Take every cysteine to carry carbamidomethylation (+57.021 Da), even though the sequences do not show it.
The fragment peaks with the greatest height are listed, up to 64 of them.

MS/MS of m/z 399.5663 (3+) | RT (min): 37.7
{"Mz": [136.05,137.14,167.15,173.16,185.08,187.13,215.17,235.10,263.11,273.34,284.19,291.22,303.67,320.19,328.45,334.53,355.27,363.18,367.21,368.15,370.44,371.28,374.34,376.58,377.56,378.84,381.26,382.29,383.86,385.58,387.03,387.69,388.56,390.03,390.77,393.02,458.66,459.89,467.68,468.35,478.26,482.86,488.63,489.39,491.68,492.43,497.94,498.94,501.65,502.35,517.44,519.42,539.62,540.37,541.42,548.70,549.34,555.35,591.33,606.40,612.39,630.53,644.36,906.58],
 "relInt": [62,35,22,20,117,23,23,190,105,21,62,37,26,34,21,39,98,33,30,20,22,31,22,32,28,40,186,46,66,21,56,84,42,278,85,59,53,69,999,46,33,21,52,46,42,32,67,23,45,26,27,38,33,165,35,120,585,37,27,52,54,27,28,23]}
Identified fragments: y2 = 291.22, y4 = 519.42, y5 = 606.40, y5^2+ = 303.67, y8^2+ = 467.68, y9^2+ = 549.34, b2 = 263.11, b4 = 478.26, b5 = 591.33, b8 = 906.58, y9-18^2+ = 540.37, a2 = 235.10, b7-18^2+ or b7-17^2+ = 387.69, imm(Y) = 136.05
Peptide: VYSQISIDK[Label:13C(6)15N(2)]K[Label:13C(6)15N(2)] (98%)
Formula: C41[13C]12H89N9[15N]4O17 | Calculated monoisotopic mass: 1195.6783 Da | Precursor error: -1.1 ppm | Intensity explained: 49% | Bond coverage: 6 of 9 | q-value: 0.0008 | Taxon: Staphylococcus aureus | Observed mass: 1195.677 Da

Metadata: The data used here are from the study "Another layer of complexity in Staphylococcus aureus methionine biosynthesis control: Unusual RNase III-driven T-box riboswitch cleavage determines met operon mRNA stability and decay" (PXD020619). Source organism: Staphylococcus aureus subsp. aureus str. Newman. Enzyme: trypsin. How were the ions fragmented? By CID. Fragments were measured at unit resolution, so match them within 0.5 m/z.